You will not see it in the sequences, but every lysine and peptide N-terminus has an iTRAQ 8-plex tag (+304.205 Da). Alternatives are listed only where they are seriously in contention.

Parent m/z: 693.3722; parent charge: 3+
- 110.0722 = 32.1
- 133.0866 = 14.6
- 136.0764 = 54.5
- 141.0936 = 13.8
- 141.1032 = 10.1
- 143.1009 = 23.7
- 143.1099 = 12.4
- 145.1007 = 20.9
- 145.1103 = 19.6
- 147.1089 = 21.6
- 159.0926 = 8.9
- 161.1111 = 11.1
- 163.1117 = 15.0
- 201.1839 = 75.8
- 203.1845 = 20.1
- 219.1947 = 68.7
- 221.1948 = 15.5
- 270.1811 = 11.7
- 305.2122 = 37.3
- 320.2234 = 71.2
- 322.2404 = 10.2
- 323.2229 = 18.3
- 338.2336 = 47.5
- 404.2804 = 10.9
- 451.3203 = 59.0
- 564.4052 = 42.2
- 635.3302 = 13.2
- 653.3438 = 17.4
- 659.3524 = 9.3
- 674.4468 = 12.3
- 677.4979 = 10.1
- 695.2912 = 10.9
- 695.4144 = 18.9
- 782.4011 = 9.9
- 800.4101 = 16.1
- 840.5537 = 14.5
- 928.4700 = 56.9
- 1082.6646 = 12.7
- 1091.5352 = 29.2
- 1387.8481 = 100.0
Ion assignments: 451.3203 y1 +K; 564.4052 y2 +L; 840.5537 y4 +YL; 653.3438 b4; 800.4101 b5 +F; 928.4700 b6 +Q; 1091.5352 b7 +Y; 635.3302 b4-H2O; 782.4011 b5-H2O; 136.0764 imm Y; 305.2122 tag ion
Peptide matches: {"SSSSFQYM(ox)YLLK": 0.99}
Modified residues: oxidation on M8; Calculated monoisotopic mass: 2077.1015 Da; Error: -3.3 ppm; Protein match: Fibrinogen beta chain (FGB, P02675); Taxon: Homo sapiens; Precursor neutral mass: 2077.095 Da; Specificity: one end was not made by the enzyme; Stretches of unproven order: S1-S4, Y9-L10

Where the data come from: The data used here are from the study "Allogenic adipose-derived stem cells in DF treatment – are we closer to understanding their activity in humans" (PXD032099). Organism(s): Homo sapiens. Recorded for this sample: material: wound scraping; clinical group: neuropathic diabetic foot ulcer. Enzyme used for proteolysis: trypsin. Instrument | Q Exactive. Note that fragments of known charge are reported as if singly charged.